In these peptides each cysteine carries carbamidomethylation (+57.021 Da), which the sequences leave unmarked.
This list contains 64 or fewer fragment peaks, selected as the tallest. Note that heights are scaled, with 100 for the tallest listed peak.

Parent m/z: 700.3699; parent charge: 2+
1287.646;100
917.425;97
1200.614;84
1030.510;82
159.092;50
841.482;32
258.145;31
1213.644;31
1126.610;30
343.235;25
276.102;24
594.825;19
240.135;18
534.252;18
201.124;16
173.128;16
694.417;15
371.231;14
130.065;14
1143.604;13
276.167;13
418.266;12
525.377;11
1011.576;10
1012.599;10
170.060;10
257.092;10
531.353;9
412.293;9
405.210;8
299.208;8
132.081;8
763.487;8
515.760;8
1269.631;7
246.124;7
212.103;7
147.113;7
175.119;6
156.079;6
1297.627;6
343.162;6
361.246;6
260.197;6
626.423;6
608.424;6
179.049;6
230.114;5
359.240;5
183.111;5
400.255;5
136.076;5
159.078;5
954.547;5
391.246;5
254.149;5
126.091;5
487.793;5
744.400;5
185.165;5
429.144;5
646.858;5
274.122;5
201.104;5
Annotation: 147.113 -> y1 +K | 260.197 -> y2 +I | 361.246 -> y3 +T | 418.266 -> y4 +G | 531.353 -> y5 +L | 694.417 -> y6 +Y | 841.482 -> y7 +F | 954.547 -> y8 +L | 1011.576 -> y9 +G | 1126.610 -> y10 +D | 1213.644 -> y11 +S | 274.122 -> b2 +WS | 343.235 -> y3-H2O | 400.255 -> y4-H2O | 246.124 -> a2 | 136.076 -> Y immonium | 159.092 -> W immonium
Proposed peptides:
* WSDGLFYLGTIK (confident)
Modifications: none
Molecular formula: C68H98N14O18
Bonds covered: 11 of 11
From protein: Metal-response element-binding transcription factor 2 (Mtf2, Q02395)
Species: Mus musculus

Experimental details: Sample species: Mus musculus. Sample conditions: strain: EGFP-SSC cell line; material: spermatogonial stem cell lysate; treatment: H3S10ph peptide bait; time: 48 h differentiation co-culture; extract: biotin-streptavidin peptide pull-down, on-bead digest. Protease: trypsin. Instrument = Orbitrap Fusion Lumos. Multiply charged fragments may be listed at their singly charged m/z, since the data were charge-deconvoluted.